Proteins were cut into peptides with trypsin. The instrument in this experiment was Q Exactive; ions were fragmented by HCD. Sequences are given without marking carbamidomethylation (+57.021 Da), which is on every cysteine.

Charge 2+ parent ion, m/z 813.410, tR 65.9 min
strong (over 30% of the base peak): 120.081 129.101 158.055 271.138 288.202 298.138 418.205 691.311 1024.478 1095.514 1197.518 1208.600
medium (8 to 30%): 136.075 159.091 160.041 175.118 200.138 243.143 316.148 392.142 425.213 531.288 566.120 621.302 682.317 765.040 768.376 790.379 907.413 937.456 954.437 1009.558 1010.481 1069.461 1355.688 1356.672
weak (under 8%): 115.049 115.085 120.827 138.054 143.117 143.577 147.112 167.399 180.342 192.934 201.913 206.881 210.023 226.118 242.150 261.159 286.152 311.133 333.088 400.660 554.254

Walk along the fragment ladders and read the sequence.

Precursor: m/z 813.410; charge: 2+; neutral mass: 1624.805 Da.

y ions: C-terminus first, starting mass water plus a proton (19.018):
y1 175.118: +156.100 = R
y3 425.213: +250.095 = a gap that may be S + Y (this step gives no order)
y4 554.254: +129.041 = E
y5 691.311: +137.057 = H
y6 790.379: +99.068 = V
y8 1024.478: +234.099 = a gap that may be A + Y, or F + S, or H + P (this step gives no order)
y9 1095.514: +71.036 = A
y10 1208.600: +113.086 = L/I
Taking the last y ion from MH+ leaves 417.21 = a gap, left open

Beginning at a proton (1.007), read the b ions from the N-terminus:
b1 158.055: +157.048 = N with the terminal +43.01
b2 271.138: +113.083 = L/I
b3 418.205: +147.067 = F
b4 531.288: +113.083 = L/I

These steps get as far as (+43.01)-NLFLA[234.099]VHE[250.095]R, leaving the gaps open. Each L may be isoleucine.

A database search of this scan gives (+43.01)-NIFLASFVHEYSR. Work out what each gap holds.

234.099: SF, 234.100 by calculation
250.095: YS, 250.095 by calculation
The peptide's calculated mass is 1624.800 Da.

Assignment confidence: 85%
Peak assignments:
175.118,y1+
425.213,y3+
554.254,y4+
691.311,y5+
790.379,y6+
1024.478,y8+
1095.514,y9+
1208.600,y10+
158.055,b1+
271.138,b2+
418.205,b3+
531.288,b4+
243.143,a2+
261.159,internal IF
120.081,imm(F)
136.075,imm(Y)